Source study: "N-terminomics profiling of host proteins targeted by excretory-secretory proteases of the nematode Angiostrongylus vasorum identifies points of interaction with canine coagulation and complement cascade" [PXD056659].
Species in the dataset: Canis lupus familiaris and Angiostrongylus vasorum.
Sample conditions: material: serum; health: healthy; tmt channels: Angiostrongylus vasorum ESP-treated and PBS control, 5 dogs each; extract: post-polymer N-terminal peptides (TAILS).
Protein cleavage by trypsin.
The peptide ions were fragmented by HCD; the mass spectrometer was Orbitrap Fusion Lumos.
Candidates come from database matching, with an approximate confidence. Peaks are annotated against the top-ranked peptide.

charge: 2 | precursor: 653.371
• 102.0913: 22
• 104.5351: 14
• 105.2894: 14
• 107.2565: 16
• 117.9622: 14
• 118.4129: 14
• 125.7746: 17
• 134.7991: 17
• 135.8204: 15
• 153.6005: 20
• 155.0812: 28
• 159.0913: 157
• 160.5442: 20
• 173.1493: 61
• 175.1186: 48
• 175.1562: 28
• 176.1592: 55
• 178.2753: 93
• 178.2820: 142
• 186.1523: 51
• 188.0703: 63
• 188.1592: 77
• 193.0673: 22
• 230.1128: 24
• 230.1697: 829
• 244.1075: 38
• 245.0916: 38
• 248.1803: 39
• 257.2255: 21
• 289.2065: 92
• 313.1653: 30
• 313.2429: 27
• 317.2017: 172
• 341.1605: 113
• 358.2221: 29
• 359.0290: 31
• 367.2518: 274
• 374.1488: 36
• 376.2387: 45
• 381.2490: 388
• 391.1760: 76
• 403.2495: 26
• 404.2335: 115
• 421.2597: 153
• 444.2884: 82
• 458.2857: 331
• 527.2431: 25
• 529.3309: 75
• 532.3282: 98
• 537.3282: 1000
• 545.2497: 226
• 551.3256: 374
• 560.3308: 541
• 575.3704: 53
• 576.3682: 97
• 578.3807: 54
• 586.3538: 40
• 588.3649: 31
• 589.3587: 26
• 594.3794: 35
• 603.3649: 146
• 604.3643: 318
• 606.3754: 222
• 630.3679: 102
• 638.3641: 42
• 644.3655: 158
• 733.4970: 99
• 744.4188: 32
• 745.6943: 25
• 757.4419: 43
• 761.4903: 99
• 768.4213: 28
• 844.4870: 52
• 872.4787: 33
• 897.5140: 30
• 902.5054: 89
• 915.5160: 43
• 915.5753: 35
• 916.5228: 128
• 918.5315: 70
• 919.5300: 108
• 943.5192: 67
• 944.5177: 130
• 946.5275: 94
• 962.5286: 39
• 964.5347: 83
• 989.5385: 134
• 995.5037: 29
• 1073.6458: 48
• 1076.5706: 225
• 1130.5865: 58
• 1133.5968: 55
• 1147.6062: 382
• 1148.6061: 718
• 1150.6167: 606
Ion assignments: 159.0913 [immonium W], 230.1697 [tag ion], 289.2065 [a1], 317.2017 [b1], 341.1605 [internal PGW], 376.2387 [a2], 391.1760 [y2], 404.2335 [b2], 421.2597 [b4-NH3^2], 458.2857 [b5^2], 527.2431 [y4-H2O], 545.2497 [y4], 551.3256 [b6^2], 644.3655 [parent-H2O^2], 733.4970 [a3], 761.4903 [b3], 902.5054 [y5], 989.5385 [y6]
Candidate: [TMT6plex]-SSK[TMT6plex]PGWW
Confidence: highly likely
Molecular formula: C57[13C]8H94N12[15N]2O14
Theoretical neutral mass: 1304.7283 Da
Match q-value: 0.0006
Measured neutral mass: 1304.727 Da
Peptide ends: one end was not made by the enzyme